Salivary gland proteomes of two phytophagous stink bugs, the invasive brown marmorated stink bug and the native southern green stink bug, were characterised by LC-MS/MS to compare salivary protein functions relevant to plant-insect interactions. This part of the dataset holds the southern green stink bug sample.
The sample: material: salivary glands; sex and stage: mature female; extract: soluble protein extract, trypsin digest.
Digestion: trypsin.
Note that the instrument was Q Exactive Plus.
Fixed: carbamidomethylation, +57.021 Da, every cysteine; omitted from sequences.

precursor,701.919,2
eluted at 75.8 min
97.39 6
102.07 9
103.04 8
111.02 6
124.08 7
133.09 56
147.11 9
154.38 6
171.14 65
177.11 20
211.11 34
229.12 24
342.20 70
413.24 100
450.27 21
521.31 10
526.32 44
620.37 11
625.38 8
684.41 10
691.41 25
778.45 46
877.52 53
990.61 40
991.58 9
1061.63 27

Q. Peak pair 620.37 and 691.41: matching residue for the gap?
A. Taking the difference yields 71.04, in agreement with alanine (A), residue mass 71.04.

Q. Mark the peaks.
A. 413.24 (b4); 342.20 (b3); 877.52 (y9); 778.45 (y8); 526.32 (b5); 990.61 (y10); 211.11 (b2-H2O); 1061.63 (y11); 691.41 (y7); 229.12 (b2); 450.27 (y4); 620.37 (y6); 521.31 (y5); 147.11 (y1); 625.38 (b6)

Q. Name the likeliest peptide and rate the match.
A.
#1 (ac)-SVLALVSAVAGFVK, 0.99

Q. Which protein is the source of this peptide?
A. Innexin (inx, A0A9P0EHY4), residues 2 to 15.